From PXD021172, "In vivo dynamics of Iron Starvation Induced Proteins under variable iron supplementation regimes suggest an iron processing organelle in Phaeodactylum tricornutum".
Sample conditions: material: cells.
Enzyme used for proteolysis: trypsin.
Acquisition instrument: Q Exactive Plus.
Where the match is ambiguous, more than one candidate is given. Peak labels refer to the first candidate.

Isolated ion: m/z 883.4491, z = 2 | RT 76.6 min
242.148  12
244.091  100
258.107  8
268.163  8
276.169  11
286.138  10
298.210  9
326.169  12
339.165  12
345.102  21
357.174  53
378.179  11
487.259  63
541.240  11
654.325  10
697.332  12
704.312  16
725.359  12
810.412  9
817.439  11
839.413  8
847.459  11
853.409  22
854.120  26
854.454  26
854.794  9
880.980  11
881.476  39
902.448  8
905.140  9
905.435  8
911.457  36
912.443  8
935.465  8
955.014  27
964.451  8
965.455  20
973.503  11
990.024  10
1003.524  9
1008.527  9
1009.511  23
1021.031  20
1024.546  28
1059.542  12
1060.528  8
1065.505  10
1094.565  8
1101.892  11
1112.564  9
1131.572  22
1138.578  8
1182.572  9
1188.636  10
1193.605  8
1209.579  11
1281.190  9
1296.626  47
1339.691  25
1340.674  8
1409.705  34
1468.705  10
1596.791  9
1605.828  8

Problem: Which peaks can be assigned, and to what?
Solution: 378.179 (y3+); 541.240 (y4+); 654.325 (y5+); 725.359 (y6+); 853.409 (y7+); 1094.565 (y9+); 1209.579 (y10+); 1296.626 (y11+); 1409.705 (y12+); 244.091 (b2+); 357.174 (b3+); 1112.564 (b10+); 964.451 (y8-NH3+); 339.165 (b3-H2O+)

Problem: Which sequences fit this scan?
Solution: DQILSDLQQALYC[Carbamidomethyl]AK
Probability: 0.90
Other possibilities: none in contention

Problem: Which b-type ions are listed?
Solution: b2, b3 and b10.